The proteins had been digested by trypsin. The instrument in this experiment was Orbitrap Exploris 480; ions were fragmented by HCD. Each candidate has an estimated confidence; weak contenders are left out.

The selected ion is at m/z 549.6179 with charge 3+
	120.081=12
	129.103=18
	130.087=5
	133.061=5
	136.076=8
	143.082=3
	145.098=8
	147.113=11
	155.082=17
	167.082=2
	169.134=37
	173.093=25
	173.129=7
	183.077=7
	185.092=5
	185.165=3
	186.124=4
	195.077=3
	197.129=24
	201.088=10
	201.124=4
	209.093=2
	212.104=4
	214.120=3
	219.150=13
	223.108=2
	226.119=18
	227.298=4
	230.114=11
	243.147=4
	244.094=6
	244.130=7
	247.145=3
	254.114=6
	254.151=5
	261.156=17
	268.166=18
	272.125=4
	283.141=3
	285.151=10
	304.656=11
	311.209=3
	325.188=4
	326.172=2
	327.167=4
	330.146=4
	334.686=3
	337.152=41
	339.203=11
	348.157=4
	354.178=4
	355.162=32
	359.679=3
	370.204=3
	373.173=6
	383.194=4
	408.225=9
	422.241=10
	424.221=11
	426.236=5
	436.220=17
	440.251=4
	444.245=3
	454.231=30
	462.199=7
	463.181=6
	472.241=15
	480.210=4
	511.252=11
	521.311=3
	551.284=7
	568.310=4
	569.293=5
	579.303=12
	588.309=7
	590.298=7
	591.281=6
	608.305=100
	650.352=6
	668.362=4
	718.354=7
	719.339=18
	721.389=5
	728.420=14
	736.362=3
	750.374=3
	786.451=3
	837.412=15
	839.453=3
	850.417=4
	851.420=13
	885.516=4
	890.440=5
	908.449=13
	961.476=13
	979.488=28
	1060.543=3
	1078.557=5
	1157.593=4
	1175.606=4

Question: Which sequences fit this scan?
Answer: EAATVPVAATQPSYNK (prob. 0.99)

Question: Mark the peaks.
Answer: 147.11 y1; 261.16 y2; 424.22 y3; 511.25 y4; 608.31 y5; 304.66 y5²⁺; 736.36 y6; 837.41 y7; 908.45 y8; 979.49 y9; 1078.56 y10; 1175.61 y11; 588.31 y11²⁺; 201.09 b2; 272.13 b3; 373.17 b4; 472.24 b5; 569.29 b6; 668.36 b7; 129.10 y1-H2O; 130.09 y1-NH3; 243.15 y2-H2O; 590.30 y5-H2O; 591.28 y5-NH3; 718.35 y6-H2O; 719.34 y6-NH3; 359.68 y6-H2O²⁺; 890.44 y8-H2O; 961.48 y9-H2O; 1060.54 y10-H2O; 1157.59 y11-H2O; 579.30 y11-H2O²⁺; 183.08 b2-H2O; 254.11 b3-H2O; 355.16 b4-H2O; 454.23 b5-H2O; 551.28 b6-H2O; 650.35 b7-H2O; 721.39 b8-H2O; 173.09 a2; 244.13 a3; 444.25 a5; 143.08 int. AA; 167.08 int. PS-H2O; 169.13 int. VP-CO; 173.13 int. TV-CO; 185.09 int. PS; 197.13 int. VP; 201.12 int. TV; 212.10 int. TQ-H2O; 226.12 int. QP; 230.11 int. TQ; 268.17 int. PVA; 327.17 int. TQP; 330.15 int. PSY-H2O; 339.20 int. PVAA; 348.16 int. PSY; 440.25 int. PVAAT; 462.20 int. PSYN; 568.31 int. PVAATQ; 136.08 imm Y

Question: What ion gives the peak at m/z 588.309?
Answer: The identity of the m/z 588.309 peak is y11²⁺: the last 11 residues (PVAATQPSYNK), charge 2+.

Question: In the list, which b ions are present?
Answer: b2, b3, b4, b5, b6 and b7.

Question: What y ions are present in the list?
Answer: y1, y2, y3, y4, y5, y6, y7, y8, y9, y10 and y11.